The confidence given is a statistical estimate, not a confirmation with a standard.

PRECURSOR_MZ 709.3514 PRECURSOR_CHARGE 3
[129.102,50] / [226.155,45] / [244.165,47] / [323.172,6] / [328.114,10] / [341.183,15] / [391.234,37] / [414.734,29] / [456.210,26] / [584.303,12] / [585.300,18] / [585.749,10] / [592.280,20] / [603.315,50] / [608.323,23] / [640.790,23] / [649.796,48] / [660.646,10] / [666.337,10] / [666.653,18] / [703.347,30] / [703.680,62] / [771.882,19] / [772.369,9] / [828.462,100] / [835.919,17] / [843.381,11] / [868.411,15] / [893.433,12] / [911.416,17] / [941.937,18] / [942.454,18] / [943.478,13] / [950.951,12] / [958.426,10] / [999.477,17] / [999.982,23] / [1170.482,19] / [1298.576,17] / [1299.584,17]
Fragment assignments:
mz,ion
129.102,y1-H2O
226.155,b2
244.165,y2
323.172,b3-H2O
328.114,internal-PDD
341.183,b3
391.234,y3
414.734,y7²⁺
456.210,b4
584.303,b5
585.300,y5-H2O
592.280,b11²⁺
603.315,y5
608.323,y11²⁺
640.790,b12-H2O²⁺
649.796,b12²⁺
666.653,y18³⁺
703.347,precursor-H2O³⁺
703.680,precursor-NH3³⁺
771.882,y14²⁺
828.462,y7
835.919,y15²⁺
868.411,b16²⁺
893.433,y16²⁺
911.416,b8
941.937,b17²⁺
943.478,y8
950.951,y17²⁺
999.477,y18²⁺
999.982,y18²⁺ iso1
1298.576,b12
1299.584,b12 iso1
Ranking:
1. KPDDKPDDSGKDPKPDFPK (99%)
Theoretical neutral mass: 2125.0328 Da | Precursor error: -0.2 ppm | Bonds covered: 11 of 18 | Protein match: Uncharacterized protein C5orf46 (C5orf46, Q6UWT4) | Position in protein: 29-47 | Neutral mass: 2125.032 Da | Stretches of unproven order: P6-D8, S9-K11, P13-K14, P15-D16, P18-K19

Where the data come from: Sample: Homo sapiens. Frag. method: HCD.